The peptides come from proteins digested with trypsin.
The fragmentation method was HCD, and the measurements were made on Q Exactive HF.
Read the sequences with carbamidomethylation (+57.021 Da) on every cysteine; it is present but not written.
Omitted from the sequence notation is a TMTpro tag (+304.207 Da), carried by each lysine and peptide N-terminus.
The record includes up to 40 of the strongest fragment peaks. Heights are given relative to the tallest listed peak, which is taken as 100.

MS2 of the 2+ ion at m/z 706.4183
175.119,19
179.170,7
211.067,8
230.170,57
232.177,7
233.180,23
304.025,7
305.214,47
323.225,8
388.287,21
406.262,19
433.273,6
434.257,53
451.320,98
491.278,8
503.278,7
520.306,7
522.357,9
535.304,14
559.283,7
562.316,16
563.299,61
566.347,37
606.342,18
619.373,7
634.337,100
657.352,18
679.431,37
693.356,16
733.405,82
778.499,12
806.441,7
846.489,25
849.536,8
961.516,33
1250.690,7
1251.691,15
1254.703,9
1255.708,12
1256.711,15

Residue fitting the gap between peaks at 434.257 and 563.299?
The gap comes to 129.042. The residue that fits is glutamate (E), residue mass 129.043.

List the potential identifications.
1) EEAVIDK (very strong, 99%)

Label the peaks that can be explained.
305.214 cleaved tag, 406.262 a1, 434.257 b1, 451.320 y1, 535.304 a2, 563.299 b2, 566.347 y2, 606.342 a3, 634.337 b3, 679.431 y3, 733.405 b4, 778.499 y4, 846.489 b5, 849.536 y5, 961.516 b6